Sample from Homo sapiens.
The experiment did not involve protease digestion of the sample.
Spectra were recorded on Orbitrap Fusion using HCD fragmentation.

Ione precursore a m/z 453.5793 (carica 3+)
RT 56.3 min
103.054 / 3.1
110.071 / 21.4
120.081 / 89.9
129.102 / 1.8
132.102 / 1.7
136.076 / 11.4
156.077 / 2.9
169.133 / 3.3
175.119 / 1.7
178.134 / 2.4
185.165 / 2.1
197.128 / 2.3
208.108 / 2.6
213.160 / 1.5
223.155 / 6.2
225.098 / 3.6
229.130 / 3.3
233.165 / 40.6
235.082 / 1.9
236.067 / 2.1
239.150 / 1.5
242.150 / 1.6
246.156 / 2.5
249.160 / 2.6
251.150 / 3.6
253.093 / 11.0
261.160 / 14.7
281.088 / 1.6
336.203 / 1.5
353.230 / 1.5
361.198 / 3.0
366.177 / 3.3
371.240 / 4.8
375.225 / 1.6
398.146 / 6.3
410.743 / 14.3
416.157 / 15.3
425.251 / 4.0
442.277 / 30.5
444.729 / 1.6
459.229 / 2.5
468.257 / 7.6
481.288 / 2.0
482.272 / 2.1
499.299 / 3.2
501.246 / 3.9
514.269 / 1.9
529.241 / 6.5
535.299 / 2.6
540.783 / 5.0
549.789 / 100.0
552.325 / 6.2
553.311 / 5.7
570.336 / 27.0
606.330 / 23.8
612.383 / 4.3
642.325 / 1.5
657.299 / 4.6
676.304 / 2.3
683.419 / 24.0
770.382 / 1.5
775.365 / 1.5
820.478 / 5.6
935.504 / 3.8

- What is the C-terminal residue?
  Alanine, written A.

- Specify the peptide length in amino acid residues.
  11 residues long.

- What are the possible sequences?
  FLYDHIQPVRA (confidence 99%)

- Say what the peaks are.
  110.071 = immonium H; 120.081 = immonium F; 136.076 = immonium Y; 169.133 = PV-CO internal; 197.128 = PV internal; 223.155 = HI-CO internal; 225.098 = DH-CO internal; 229.130 = y2-NH3+; 233.165 = a2+; 242.150 = IQ internal; 246.156 = y2+; 251.150 = HI internal; 253.093 = DH internal; 261.160 = b2+; 353.230 = PVR internal; 366.177 = DHI internal; 410.743 = y7++; 416.157 = YDH internal; 425.251 = y4-NH3+; 442.277 = y4+; 459.229 = b7++; 468.257 = y8++; 481.288 = QPVR internal; 529.241 = LYDH internal; 540.783 = y9-H2O++; 549.789 = y9++; 553.311 = y5-NH3+; 570.336 = y5+; 606.330 = y10++; 676.304 = b5+; 683.419 = y6+; 820.478 = y7+; 935.504 = y8+

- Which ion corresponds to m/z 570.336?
  m/z 570.336 is due to y5+, that is, the last 5 residues (QPVRA), charge 1+.

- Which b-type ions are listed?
  b2, b5 and b7.

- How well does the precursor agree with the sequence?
  Theoretical m/z 453.5787; mass error +1.3 ppm.

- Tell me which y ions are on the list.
  y2, y4, y5, y6, y7, y8, y9 and y10.